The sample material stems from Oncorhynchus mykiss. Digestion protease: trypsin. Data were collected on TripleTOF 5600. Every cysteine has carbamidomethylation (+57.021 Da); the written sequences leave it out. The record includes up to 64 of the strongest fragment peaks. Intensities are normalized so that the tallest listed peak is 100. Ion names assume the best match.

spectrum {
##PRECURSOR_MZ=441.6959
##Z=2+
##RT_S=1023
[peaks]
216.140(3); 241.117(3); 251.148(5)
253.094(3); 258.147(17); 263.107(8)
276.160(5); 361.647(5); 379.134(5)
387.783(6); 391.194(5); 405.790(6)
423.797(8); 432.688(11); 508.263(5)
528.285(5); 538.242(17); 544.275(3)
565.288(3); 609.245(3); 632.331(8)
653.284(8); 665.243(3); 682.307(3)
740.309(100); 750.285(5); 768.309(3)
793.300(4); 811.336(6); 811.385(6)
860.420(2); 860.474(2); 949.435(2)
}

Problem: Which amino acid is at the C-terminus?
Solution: Residue: lysine (K).

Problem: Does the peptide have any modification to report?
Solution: Modifications to report: none.

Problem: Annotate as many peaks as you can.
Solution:
258.147  y2-H2O
276.160  y2
361.647  y6-H2O 2+
432.688  prec-H2O 2+
538.242  y4
653.284  y5
740.309  y6
811.336  y7

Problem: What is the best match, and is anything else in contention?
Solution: AASDFDEK
Reliability: 99%
Could also be: none

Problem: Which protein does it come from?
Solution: Protein disulfide-isomerase (LOC110493653, A0A8K9WW86), residues 277 to 284.

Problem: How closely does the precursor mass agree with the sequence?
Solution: A theoretical m/z of 441.6956 puts the error at +0.6 ppm.